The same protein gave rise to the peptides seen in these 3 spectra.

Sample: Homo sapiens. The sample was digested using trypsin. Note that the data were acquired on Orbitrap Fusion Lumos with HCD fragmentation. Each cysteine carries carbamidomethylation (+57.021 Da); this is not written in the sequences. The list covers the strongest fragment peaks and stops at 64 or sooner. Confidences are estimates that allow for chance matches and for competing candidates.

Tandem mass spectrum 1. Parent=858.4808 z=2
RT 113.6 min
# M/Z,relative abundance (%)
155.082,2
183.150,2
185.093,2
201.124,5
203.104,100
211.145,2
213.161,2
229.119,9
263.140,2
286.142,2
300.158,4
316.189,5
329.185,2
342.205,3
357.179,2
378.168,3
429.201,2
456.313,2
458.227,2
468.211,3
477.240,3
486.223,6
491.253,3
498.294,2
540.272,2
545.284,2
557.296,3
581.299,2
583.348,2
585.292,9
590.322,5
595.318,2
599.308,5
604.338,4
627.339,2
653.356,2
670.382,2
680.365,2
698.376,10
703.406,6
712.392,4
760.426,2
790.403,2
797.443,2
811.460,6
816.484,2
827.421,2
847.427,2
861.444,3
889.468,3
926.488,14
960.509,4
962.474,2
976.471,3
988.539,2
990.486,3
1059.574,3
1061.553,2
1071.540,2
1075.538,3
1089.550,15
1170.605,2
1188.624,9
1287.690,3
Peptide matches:
#1 VEAEGVLLDYVVLLPS (confidence 0.99)
Identified fragments: LP-CO internal (183.150), y2-H2O (185.093), a2 (201.124), y2 (203.104), LP internal (211.145), VL internal (213.161), b2 (229.119), YV internal (263.140), EGV internal (286.142), b3 (300.158), y3 (316.189), LLD internal (342.205), AEGV internal (357.179), DYV internal (378.168), b4 (429.201), a5 (458.227), b5-H2O (468.211), DYVV internal (477.240), b5 (486.223), LDYV internal (491.253), a6 (557.296), b6 (585.292), a7 (670.382), b7-H2O (680.365), b7 (698.376), b8 (811.460), b9 (926.488), a10 (1061.553), b10-H2O (1071.540), b10 (1089.550), b11-H2O (1170.605), b11 (1188.624), b12 (1287.690)

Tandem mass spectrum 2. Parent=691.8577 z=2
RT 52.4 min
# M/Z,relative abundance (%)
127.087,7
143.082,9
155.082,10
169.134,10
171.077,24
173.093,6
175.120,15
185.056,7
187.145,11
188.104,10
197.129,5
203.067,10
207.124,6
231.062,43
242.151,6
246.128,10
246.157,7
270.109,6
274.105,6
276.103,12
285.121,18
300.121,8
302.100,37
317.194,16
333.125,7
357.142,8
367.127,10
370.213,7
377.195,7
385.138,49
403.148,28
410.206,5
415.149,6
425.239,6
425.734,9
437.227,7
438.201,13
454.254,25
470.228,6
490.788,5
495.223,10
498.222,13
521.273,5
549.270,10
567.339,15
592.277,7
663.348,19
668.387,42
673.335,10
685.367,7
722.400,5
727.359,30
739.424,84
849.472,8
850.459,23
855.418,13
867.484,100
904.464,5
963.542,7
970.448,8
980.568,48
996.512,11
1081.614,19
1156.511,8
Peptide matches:
#1 DN(+0.98)ATLQATLHAAR (confidence 0.98)
Identified fragments: AA internal (143.082), AT-H2O internal (155.082), AT internal (173.093), y1 (175.120), a2 (203.067), b2 (231.062), LQ internal (242.151), y2 (246.157), a3 (274.105), b3 (302.100), y3 (317.194), y7²⁺ (370.213), b4-H2O (385.138), b4 (403.148), y8-H2O²⁺ (425.239), y8-NH3²⁺ (425.734), y4-NH3 (437.227), y4 (454.254), y9²⁺ (490.788), b5-H2O (498.222), y5 (567.339), y6 (668.387), y7-NH3 (722.400), y7 (739.424), y8-H2O (849.472), y8-NH3 (850.459), y8 (867.484), y9-NH3 (963.542), y9 (980.568), y10 (1081.614)

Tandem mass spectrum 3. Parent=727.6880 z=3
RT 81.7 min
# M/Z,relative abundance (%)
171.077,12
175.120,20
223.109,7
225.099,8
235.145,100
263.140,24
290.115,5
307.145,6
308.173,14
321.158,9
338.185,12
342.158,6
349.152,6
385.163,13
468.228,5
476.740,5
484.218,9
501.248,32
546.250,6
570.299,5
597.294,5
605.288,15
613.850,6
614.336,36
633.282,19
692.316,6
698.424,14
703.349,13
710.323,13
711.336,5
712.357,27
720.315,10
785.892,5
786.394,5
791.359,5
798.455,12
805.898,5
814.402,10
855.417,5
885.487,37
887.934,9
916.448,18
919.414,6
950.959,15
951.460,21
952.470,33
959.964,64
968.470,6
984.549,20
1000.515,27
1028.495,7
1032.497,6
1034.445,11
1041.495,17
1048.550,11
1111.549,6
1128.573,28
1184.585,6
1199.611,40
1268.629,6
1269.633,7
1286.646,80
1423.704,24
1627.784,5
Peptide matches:
#1 VYSGFGFHSAQDSALLYYR (confidence 0.99)
Identified fragments: y1 (175.120), HS internal (225.099), a2 (235.145), b2 (263.140), y2-NH3 (321.158), y2 (338.185), GFH internal (342.158), SGFG internal (349.152), y3-NH3 (484.218), y3 (501.248), y4 (614.336), y12-H2O²⁺ (703.349), y12²⁺ (712.357), y13²⁺ (785.892), y13²⁺ M+1 (786.394), y6 (798.455), y14²⁺ (814.402), y7 (885.487), y15²⁺ (887.934), y16²⁺ (916.448), y17-H2O²⁺ (950.959), y17-H2O²⁺ M+1 (951.460), y17²⁺ (959.964), y8 (1000.515), y18-H2O²⁺ (1032.497), y18²⁺ (1041.495), y9-NH3 (1111.549), y9 (1128.573), y10 (1199.611), y11-H2O (1268.629), y11-H2O M+1 (1269.633), y11 (1286.646), y12 (1423.704), y14 (1627.784)

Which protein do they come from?
Laminin subunit alpha-5 (LAMA5, O15230).